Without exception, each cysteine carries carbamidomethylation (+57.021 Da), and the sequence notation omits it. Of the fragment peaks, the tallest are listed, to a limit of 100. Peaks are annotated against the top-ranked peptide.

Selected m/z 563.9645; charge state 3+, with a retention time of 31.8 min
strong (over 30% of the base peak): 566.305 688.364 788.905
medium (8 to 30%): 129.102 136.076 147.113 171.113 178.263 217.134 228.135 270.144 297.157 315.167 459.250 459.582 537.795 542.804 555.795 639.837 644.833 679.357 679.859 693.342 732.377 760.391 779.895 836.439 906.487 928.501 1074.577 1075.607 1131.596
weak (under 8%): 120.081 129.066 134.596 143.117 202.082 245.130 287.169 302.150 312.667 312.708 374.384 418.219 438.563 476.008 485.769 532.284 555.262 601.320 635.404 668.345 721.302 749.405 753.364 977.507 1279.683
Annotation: y14++ at 688.364 | y17++ at 788.905 | y12++ at 566.305 | y12 at 1131.596 | b2 at 171.113 | y16++ at 760.391 | y11 at 1074.577 | y13++ at 639.837 | y11++ at 537.795 | y1-H2O at 129.102 | y17-H2O++ at 779.895 | y14-NH3++ at 679.859 | b3 at 228.135 | internal PF-CO at 217.134 | y1 at 147.113 | y9 at 906.487 | b4 at 315.167 | y14-H2O++ at 679.357 | b4-H2O at 297.157 | internal PF at 245.130 | imm(F) at 120.081 | a4 at 287.169 | internal PFG at 302.150 | internal GGS at 202.082 | a2 at 143.117 | internal AG at 129.066
Rank 1: LGGSPFGPAGTGKTESVK
Confidence: confident, 99%
Modified residues: none | Molecular formula: C74H120N20O25 | Theoretical neutral mass: 1688.8733 Da | Precursor mass error: -1.0 ppm | Explained intensity: 61% | Bonds covered: 9 of 17 | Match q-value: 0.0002 | Protein's organism: Mus musculus | Precursor neutral mass: 1688.872 Da | Order not fixed by the main ion series: P8-A9, G10-V17

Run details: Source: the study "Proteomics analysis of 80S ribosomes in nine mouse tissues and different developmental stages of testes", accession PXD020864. The analysed material came from Mus musculus. Experimental condition: material: brain; time: adult; extract: 80S ribosome (monosome) proteins. The protease here was trypsin. Instrument used: Orbitrap Fusion Lumos. Fragmentation used: HCD.